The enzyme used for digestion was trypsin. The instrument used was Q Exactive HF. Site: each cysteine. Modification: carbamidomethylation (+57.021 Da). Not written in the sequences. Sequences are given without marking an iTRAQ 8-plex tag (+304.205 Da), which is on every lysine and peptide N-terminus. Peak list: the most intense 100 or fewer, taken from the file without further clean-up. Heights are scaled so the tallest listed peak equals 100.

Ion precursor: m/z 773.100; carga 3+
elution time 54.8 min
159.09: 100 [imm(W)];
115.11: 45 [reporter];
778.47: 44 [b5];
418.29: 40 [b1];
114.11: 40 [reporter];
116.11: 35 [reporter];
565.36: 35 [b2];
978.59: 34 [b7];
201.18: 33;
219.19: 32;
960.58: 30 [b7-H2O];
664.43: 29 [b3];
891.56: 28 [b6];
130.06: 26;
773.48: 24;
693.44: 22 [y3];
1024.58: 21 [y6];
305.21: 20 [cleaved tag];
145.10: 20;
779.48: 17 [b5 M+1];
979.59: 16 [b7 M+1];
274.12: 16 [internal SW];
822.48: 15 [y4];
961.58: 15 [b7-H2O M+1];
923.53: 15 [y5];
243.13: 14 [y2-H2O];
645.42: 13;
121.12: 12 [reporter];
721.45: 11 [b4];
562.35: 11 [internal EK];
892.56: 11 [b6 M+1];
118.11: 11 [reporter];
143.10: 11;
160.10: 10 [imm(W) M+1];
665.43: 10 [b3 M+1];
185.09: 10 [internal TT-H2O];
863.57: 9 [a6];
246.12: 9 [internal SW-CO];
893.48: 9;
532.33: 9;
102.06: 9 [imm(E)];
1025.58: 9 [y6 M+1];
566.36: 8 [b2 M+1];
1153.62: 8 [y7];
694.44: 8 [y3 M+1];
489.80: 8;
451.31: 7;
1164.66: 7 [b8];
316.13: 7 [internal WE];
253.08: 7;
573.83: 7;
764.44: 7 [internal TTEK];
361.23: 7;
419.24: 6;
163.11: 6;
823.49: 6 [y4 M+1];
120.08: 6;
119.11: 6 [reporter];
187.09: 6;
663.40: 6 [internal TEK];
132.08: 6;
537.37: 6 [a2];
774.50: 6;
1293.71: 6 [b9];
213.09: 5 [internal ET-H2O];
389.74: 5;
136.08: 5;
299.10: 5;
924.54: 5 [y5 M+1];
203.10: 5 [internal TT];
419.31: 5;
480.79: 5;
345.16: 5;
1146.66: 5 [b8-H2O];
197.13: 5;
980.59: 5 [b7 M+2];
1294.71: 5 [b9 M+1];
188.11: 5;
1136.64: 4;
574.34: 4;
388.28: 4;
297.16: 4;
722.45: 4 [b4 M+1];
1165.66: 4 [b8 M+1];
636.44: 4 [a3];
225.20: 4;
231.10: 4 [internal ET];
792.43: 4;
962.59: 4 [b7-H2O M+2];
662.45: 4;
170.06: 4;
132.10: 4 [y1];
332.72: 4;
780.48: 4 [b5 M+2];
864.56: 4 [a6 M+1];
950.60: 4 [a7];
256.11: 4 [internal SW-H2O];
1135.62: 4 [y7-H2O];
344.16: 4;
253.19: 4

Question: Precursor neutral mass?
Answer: 2316.278 Da, the result of (m/z minus 1.00728) times 3.

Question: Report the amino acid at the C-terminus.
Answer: Leucine or isoleucine, symbol L/I.

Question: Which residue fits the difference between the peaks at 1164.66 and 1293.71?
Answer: Difference 129.05, in line with glutamate (E) (residue mass 129.04).

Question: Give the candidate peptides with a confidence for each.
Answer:
#1 LFVGGLSWETTEKEL, 99%

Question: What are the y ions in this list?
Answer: y1, y3, y4, y5, y6 and y7.

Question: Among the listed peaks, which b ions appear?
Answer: b1, b2, b3, b4, b5, b6, b7, b8 and b9.

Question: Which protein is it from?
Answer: RNA recognition motif (RRM) (C7M84_016437, A0A3R7LX65), residues 59 to 73 (shared; other genes: 1).